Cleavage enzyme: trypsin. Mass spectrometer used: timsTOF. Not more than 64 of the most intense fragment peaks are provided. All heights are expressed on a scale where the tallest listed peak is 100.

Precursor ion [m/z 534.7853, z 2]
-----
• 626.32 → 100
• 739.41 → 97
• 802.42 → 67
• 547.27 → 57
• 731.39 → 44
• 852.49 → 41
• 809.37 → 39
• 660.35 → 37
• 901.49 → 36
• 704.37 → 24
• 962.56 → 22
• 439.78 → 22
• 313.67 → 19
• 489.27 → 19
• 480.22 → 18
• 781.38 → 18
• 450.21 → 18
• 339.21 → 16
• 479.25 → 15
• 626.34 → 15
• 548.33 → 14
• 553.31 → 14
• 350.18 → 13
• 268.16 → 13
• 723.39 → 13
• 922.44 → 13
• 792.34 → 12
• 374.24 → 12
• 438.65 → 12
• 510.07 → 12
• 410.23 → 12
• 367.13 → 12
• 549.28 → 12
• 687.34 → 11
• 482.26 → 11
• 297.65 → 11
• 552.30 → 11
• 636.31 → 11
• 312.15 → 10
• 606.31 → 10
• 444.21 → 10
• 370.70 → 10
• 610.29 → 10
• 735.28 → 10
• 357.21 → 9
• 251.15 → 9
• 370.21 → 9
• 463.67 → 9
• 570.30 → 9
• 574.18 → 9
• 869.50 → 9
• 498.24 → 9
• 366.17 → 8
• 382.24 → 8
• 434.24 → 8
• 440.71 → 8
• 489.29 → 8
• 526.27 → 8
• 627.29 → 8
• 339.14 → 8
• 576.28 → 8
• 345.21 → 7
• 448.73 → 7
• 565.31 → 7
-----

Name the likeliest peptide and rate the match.
1. DTILHDNLK | firm, 99%

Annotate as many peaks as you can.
[(626.32, "y5"), (739.41, "y6"), (852.49, "y7"), (809.37, "b7"), (313.67, "y5++"), (489.27, "y4"), (480.22, "int. LHDN"), (781.38, "a7"), (374.24, "y3"), (367.13, "int. HDN"), (312.15, "b3-H2O"), (357.21, "y3-NH3"), (366.17, "int. LHD"), (526.27, "precursor-NH3++")]

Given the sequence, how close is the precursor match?
The error is -4.7 ppm relative to the theoretical m/z of 534.7878.

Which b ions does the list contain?
b7.

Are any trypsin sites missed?
The peptide contains none.

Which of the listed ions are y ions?
y3, y4, y5, y6 and y7.